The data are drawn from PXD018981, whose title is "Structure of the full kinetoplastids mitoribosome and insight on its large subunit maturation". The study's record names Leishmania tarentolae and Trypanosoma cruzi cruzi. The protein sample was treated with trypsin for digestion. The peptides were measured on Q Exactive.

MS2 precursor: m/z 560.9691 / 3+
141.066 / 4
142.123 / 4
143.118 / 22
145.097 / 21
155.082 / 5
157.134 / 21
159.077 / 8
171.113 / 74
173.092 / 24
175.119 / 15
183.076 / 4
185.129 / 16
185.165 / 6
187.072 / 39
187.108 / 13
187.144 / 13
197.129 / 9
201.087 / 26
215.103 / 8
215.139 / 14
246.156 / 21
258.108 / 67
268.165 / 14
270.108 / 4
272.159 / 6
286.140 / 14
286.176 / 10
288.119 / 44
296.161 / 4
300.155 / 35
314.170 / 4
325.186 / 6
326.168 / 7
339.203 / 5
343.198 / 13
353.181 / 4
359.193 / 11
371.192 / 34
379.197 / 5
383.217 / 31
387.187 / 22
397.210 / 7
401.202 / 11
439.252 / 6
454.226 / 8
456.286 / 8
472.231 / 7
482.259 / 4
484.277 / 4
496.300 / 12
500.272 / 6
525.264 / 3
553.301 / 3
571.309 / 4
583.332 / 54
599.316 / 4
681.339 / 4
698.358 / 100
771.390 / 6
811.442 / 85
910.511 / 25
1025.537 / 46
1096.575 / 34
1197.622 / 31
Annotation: 175.12 [y1 +R], 246.16 [y2 +A], 383.22 [y3 +H], 496.30 [y4 +L], 583.33 [y5 +S], 698.36 [y6 +D], 811.44 [y7 +I], 910.51 [y8 +V], 1025.54 [y9 +D], 1096.58 [y10 +A], 1197.62 [y11 +T], 599.32 [y11(2+)], 171.11 [b2 +LG], 300.16 [b3 +E], 371.19 [b4 +A], 484.28 [b5 +L], 771.39 [b8 +TAD], 681.34 [y6-NH3], 353.18 [b4-H2O], 143.12 [a2], 272.16 [a3], 343.20 [a4], 145.10 [int(TA-CO)], 155.08 [int(TA-H2O)], 157.13 [int(AL-CO)], 159.08 [int(GE-CO)], 173.09 [int(TA)], 183.08 [int(EA-H2O)], 185.13 [int(AL)], 187.07 [int(GE)], 187.11 [int(DV-CO)], 187.14 [int(LT-CO)], 197.13 [int(LT-H2O)], 201.09 [int(EA)], 215.10 [int(DV)], 215.14 [int(LT)], 258.11 [int(GEA)], 268.17 [int(ALT-H2O)], 270.11 [int(TAD-H2O)], 286.14 [int(ADV)], 286.18 [int(ALT)], 288.12 [int(TAD)], 296.16 [int(EAL-H2O)], 314.17 [int(EAL)], 387.19 [int(TADV)], 401.20 [int(LTAD)]
Interpretation: LGEALTADVIDSLHAR
Confidence: 99%
Modifications: none | Elemental formula: C72H121N21O25 | Theoretical neutral mass: 1679.8842 Da | Protein: Uncharacterized protein (LtaPh_2719700, A0A640KKQ5) | Order taken from the database: L1-G2